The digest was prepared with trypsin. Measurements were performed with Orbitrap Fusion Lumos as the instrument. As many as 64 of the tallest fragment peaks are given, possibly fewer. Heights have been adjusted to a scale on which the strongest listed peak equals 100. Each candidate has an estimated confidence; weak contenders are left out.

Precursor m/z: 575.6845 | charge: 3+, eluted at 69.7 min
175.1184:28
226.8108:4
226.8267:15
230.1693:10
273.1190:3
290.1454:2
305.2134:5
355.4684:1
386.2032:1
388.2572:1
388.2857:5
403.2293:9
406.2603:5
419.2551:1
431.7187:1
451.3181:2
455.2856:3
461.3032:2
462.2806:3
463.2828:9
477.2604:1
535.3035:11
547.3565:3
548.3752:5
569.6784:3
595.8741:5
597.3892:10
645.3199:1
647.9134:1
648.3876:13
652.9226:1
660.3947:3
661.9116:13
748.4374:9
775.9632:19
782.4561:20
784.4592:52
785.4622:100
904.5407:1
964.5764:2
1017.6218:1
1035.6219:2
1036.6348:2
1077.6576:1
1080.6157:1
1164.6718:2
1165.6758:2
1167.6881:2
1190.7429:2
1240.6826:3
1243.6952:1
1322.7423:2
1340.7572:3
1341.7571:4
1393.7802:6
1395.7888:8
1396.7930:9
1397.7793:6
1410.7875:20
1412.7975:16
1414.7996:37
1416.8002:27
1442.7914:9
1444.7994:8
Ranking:
1) (tmtpro)-TELLK(tmtpro)ELDR, 0.99
Matched intensity: 24% | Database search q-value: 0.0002 | Order not fixed by the main ion series: none
Fragment annotation: 175.1184 -> y1, 273.1190 -> y2-NH3, 290.1454 -> y2, 305.2134 -> intact tag, 386.2032 -> y3-NH3, 403.2293 -> y3, 406.2603 -> b1, 535.3035 -> b2, 569.6784 -> precursor-H2O^3, 595.8741 -> y7^2, 597.3892 -> b5^2, 648.3876 -> b3, 660.3947 -> y8^2, 661.9116 -> b6^2, 775.9632 -> b8^2, 964.5764 -> y5, 1077.6576 -> y6, 1190.7429 -> y7